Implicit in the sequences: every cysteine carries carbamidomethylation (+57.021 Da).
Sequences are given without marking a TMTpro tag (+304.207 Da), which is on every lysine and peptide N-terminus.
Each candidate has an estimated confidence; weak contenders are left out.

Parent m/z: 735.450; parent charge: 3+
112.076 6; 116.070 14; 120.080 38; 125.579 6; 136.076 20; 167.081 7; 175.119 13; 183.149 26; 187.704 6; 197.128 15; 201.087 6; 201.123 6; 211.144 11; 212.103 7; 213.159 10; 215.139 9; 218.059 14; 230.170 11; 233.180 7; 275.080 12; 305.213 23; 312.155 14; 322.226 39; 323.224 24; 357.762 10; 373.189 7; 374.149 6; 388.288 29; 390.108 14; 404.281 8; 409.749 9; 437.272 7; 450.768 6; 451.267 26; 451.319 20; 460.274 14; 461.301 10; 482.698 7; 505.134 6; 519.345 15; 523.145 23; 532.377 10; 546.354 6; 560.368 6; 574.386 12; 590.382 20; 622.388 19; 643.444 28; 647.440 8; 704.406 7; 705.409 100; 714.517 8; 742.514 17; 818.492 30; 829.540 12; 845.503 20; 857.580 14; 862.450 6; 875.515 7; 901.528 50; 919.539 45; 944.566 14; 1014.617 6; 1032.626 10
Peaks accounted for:
116.070,y1
197.128,y2-H2O
215.139,y2
305.213,cleaved tag
519.345,b2
590.382,b3
643.444,int(PIK)
647.440,y3
705.409,b4
742.514,y4-H2O
818.492,b5
857.580,y5
901.528,b6-H2O
919.539,b6
1014.617,b7-H2O
1032.626,b7
Candidate: TLADLTLLDSPIKVP 99%
Calculated mass: 2203.3325 Da
Intensity explained: 40%
Cleavages seen: 10 of 14
From protein: Apolipoprotein B-100 (APOB, P04114)
Location: 2013-2027
Peptide ends: one end was not made by the enzyme
Order not fixed by the main ion series: T1-L2, L8-S10, P11-I12

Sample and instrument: The sample under study is from Homo sapiens. Digestion: trypsin. For these measurements the instrument was Orbitrap Exploris 480 and fragmentation was done by HCD.